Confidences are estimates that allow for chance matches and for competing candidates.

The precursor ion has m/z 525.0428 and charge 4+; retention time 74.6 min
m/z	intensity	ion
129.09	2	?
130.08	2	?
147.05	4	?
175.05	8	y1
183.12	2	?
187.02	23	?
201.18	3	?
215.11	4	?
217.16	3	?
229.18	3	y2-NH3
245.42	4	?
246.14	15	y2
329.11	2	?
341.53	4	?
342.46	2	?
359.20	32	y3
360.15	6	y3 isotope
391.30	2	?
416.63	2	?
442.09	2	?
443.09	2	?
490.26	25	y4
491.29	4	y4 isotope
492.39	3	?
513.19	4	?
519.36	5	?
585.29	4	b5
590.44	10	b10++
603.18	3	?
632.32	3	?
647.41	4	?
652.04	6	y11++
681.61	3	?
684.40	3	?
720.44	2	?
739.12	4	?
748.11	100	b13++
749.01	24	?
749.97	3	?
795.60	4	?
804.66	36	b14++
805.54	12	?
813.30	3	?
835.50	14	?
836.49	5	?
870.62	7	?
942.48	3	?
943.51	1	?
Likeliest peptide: LREEGPIIRDISDLMLAR
Estimated probability: 99%
Molecular formula: C90H157N27O28S; Error: +0.4 ppm; Backbone bonds with an ion: 8 of 17; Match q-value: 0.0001; From protein: Rho guanine nucleotide exchange factor 11 (Arhgef11, Q68FM7); Location: 829-846; Organism: Mus musculus

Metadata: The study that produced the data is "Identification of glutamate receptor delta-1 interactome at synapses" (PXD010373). Sampled organism(s): Mus musculus. Conditions of this sample: strain: Swiss; material: brain synaptic membrane fraction; time: postnatal day 15; extract: immunoprecipitation, on-bead tryptic digest. Digestion: trypsin. MS2 spectra: HCD, acquired on Orbitrap Fusion Lumos. Fragment m/z values are accurate only to about 0.5.